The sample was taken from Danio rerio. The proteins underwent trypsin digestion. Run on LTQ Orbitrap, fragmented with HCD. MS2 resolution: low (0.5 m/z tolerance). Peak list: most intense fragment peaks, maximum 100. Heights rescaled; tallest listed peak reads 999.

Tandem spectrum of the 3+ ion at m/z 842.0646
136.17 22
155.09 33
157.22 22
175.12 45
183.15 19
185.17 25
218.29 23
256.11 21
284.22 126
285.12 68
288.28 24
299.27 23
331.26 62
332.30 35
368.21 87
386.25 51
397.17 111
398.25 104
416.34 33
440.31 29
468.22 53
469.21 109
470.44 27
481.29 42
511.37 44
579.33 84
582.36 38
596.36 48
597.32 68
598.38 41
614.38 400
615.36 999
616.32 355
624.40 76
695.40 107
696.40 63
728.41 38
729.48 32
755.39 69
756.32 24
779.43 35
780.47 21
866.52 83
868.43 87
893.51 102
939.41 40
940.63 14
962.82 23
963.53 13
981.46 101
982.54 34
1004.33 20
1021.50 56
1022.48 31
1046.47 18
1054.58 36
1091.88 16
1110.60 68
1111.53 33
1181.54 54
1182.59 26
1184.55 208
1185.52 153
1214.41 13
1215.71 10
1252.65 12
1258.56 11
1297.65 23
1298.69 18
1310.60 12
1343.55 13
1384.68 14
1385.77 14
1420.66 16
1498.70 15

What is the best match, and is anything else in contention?
GGYHQLVIADC(+57.02)EAEDSTVYQIR, secure, 99%

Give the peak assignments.
175.12  y(1)+
288.28  y(2)+
416.34  y(3)+
579.33  y(4)+
779.43  y(6)+
866.52  y(7)+
981.46  y(8)+
1110.60  y(9)+
1181.54  y(10)+
1310.60  y(11)+
755.39  b(7)+
868.43  b(8)+
939.41  b(9)+
1054.58  b(10)+
1343.55  b(12)+
397.17  b(4)-H2O+
136.17  imm. Y
756.32  b(7)+ isotope
780.47  y(6)+ isotope
1111.53  y(9)+ isotope
1182.59  y(10)+ isotope

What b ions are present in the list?
b7, b8, b9, b10 and b12.

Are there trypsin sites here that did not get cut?
There are none.

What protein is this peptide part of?
Titin isoform X1 (ttn.1, A0AC58GHJ4), residues 25320 to 25341.

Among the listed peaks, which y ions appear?
y1, y2, y3, y4, y6, y7, y8, y9, y10 and y11.